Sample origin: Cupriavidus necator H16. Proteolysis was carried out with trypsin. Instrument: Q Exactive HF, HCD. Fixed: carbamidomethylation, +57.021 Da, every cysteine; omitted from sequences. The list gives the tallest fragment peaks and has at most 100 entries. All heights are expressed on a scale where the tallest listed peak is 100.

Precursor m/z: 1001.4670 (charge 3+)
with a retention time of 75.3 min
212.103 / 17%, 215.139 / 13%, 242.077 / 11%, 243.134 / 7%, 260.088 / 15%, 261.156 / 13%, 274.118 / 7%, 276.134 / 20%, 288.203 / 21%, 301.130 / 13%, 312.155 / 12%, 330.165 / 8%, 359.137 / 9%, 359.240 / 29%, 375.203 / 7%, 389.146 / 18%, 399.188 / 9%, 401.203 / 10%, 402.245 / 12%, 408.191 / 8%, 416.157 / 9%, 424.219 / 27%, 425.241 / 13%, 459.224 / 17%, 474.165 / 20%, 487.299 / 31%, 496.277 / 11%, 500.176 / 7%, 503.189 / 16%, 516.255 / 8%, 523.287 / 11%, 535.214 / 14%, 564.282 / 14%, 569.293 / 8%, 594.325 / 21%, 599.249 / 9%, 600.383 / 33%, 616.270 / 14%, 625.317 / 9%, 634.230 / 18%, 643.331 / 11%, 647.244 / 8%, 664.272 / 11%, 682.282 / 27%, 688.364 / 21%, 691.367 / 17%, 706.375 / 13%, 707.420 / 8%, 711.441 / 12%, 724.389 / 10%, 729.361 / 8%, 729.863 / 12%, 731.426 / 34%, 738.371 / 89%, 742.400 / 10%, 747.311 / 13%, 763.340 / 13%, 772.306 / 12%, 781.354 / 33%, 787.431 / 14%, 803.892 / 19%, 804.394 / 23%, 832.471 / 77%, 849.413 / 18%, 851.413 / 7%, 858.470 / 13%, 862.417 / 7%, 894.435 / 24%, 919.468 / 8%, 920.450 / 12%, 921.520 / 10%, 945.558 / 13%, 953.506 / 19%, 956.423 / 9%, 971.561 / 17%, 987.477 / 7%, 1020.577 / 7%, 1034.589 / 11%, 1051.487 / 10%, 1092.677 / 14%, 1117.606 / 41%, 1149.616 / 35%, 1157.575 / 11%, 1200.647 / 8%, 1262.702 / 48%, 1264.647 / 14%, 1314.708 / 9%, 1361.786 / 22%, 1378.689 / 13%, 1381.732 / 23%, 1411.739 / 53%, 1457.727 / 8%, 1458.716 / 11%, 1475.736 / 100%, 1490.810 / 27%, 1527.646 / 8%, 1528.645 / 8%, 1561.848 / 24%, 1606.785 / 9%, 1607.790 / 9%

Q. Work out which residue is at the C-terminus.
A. R = arginine.

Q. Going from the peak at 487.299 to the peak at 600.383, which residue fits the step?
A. Delta = 113.084; match: leucine or isoleucine (L/I) (residue mass 113.084).

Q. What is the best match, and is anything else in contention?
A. DGSFQFVISDWNMPNM(+15.99)DGLTMLQAIR
Certainty: very high

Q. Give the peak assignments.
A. 212.103 int. PN | 215.139 int. LT | 242.077 b3-H2O+ | 260.088 b3+ | 276.134 int. FQ | 288.203 y2+ | 301.130 int. WN | 359.137 int. PNM(+15.99) | 359.240 y3+ | 375.203 int. QFV | 389.146 b4-H2O+ | 416.157 int. DWN | 474.165 int. PNM(+15.99)D | 487.299 y4+ | 503.189 int. SDWN | 535.214 b5+ | 600.383 y5+ | 664.272 b6-H2O+ | 682.282 b6+ | 706.375 y13-CH4SO++ | 729.361 y13-H2O++ | 729.863 y13-NH3++ | 731.426 y6+ | 738.371 y13++ | 763.340 b7-H2O+ | 781.354 b7+ | 803.892 y14++ | 804.394 y14++ 13C | 832.471 y7+ | 894.435 b8+ | 945.558 y8+ | 1117.606 y10+ | 1200.647 y11-CH4SO+ | 1264.647 y11+ | 1378.689 y12+ | 1411.739 y13-CH4SO+ | 1457.727 y13-H2O+ | 1458.716 y13-NH3+ | 1475.736 y13+ | 1527.646 b13+ | 1528.645 b13+ 13C | 1606.785 y14+ | 1607.790 y14+ 13C

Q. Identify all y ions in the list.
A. y2, y3, y4, y5, y6, y7, y8, y10, y11, y12, y13 and y14.